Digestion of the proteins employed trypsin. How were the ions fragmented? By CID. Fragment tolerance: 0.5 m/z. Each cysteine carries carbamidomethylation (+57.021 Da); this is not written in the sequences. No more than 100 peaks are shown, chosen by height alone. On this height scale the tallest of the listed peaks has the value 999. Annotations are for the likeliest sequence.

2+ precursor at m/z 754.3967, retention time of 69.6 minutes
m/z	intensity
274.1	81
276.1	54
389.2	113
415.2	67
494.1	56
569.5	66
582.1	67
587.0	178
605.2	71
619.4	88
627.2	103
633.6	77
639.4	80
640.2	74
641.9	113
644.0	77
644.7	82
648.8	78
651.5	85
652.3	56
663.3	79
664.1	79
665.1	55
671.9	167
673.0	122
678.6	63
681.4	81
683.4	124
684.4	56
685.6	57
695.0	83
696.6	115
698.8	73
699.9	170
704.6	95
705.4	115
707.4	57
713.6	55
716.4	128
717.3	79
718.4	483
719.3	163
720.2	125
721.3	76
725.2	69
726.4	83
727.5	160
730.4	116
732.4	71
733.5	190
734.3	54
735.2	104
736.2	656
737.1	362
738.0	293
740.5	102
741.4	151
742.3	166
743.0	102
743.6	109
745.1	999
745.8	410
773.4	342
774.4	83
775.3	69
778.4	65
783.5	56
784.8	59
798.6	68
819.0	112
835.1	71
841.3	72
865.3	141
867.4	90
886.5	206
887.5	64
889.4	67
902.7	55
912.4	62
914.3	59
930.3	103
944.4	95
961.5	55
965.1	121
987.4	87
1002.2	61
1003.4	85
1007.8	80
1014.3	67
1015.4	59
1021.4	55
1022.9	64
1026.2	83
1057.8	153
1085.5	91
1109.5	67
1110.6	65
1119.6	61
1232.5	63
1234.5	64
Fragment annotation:
* 274.1 = y2 +VR
* 389.2 = y3 +D
* 716.4 = y6 +EVV
* 773.4 = y7 +G
* 886.5 = y8 +I
* 1085.5 = y10 +AQ
* 276.1 = b2 +QF
* 494.1 = b4 +FA
* 735.2 = b6 +QI
* 1119.6 = b10
* 1234.5 = b11 +D
* 605.2 = b5-NH3
* 718.4 = b6-NH3
* 1003.4 = b9-NH3
* 707.4 = a6
* 745.1 = parent-H2O^2
* 719.3 = b6-NH3+i
* 887.5 = y8+i
Match: QFFAQIGEVVDVR
Confidence: 99%
Formula: C69H106N18O20 | Share of listed intensity explained: 27% | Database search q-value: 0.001 | Observed mass: 1506.779 Da | Stretches of unproven order: Q1-F2, E8-V10, V12-R13